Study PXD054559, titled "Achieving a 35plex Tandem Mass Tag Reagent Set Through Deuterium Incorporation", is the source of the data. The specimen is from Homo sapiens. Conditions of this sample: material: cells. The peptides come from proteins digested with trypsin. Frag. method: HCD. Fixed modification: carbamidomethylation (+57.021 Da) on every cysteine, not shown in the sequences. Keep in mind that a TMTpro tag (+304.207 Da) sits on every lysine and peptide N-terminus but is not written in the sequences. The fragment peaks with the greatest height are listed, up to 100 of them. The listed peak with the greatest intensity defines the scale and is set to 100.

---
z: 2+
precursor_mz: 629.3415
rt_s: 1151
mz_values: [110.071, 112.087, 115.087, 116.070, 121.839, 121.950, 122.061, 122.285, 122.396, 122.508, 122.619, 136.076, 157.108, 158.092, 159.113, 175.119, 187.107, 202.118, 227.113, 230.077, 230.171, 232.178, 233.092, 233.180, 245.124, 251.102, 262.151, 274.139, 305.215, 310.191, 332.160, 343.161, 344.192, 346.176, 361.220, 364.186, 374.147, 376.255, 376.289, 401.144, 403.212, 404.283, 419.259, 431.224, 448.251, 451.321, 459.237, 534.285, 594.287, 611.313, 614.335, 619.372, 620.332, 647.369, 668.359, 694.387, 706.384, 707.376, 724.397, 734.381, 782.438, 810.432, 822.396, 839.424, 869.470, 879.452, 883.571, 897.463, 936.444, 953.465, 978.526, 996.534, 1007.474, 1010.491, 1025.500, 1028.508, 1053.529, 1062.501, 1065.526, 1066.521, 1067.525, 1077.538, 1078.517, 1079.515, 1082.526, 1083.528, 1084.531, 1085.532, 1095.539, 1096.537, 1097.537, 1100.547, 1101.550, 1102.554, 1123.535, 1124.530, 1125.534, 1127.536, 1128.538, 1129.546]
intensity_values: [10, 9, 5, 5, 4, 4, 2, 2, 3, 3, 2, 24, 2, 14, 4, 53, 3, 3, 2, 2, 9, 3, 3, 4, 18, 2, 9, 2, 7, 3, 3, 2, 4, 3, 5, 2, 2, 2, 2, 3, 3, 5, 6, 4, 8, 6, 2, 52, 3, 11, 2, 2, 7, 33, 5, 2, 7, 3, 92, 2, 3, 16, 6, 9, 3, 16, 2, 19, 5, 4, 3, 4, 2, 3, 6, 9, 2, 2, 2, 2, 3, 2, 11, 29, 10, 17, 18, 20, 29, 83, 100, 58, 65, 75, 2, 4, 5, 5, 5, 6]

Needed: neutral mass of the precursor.
1256.668 Da. Working: subtract the proton mass 1.00728 from the m/z, then multiply by 2.

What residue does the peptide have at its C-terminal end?
That is arginine (R).

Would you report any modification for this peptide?
The answer is no.

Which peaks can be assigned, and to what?
y1 +R 175.119
y2 +S 262.151
y3 +V 361.220
y4 +S 448.251
y5 +Y 611.313
y6 +I 724.397
y7 +D 839.424
b1 +N 419.259
b2 +D 534.285
b3 +I 647.369
b4 +Y 810.432
b5 +S 897.463
b6 +V 996.534
y1-H2O 157.108
y1-NH3 158.092
y2-NH3 245.124
y3-NH3 344.192
y4-NH3 431.224
y5-NH3 594.287
y6-H2O 706.384
y6-NH3 707.376
y7-NH3 822.396
b5-H2O 879.452
b6-H2O 978.526
a3 619.372
a4 782.438
a5 869.470
p-H2O++ 620.332
int. SVS 274.139
int. IYS-H2O 346.176
int. IYS 364.186
immonium R-NH3 112.087
immonium Y 136.076
whole tag 305.215

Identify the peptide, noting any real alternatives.
1. NDIYSVSR (99%)

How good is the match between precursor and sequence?
Calculated m/z: 629.3416; error: -0.1 ppm.

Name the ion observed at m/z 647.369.
For m/z 647.369, the assignment is b3: the first 3 residues (NDI), charge 1+.

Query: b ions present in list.
b1, b2, b3, b4, b5 and b6.

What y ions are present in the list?
y1, y2, y3, y4, y5, y6 and y7.